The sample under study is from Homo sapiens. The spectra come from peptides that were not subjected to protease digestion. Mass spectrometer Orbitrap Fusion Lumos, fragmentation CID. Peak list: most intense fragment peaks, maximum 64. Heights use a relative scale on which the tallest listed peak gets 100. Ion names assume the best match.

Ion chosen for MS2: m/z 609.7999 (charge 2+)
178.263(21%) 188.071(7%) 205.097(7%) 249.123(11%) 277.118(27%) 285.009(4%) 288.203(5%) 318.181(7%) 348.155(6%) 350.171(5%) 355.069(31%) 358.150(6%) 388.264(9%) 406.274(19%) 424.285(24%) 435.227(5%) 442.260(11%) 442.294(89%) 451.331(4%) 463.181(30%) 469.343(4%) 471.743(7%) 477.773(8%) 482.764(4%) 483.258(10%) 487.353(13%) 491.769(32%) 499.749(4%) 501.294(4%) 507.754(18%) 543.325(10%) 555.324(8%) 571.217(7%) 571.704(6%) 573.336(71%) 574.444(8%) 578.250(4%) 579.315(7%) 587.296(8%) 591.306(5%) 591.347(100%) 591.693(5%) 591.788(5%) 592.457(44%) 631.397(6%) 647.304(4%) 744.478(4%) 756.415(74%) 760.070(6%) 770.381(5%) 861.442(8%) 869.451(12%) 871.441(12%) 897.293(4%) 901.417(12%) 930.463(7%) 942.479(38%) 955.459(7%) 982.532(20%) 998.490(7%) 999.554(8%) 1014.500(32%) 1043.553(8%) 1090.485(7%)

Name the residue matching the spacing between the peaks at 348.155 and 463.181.
Measured gap 115.026 versus residue mass 115.027: a match to aspartate (D).

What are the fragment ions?
756.415 [y6+], 942.479 [y8+], 1014.500 [b9+], 463.181 [b4+], 277.118 [b2+], 507.754 [b9++], 901.417 [b8+], 871.441 [y7+], 249.123 [a2+], 471.743 [y8++], 318.181 [y2+], 205.097 [y1+], 348.155 [b3+]

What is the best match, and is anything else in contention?
FEADPRGQLW (99%)

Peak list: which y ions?
y1, y2, y6, y7 and y8.

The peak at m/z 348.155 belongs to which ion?
m/z 348.155 represents b3+, namely the first 3 residues (FEA), charge 1+.

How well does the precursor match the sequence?
Calculated m/z 609.7987 implies an error of +1.9 ppm.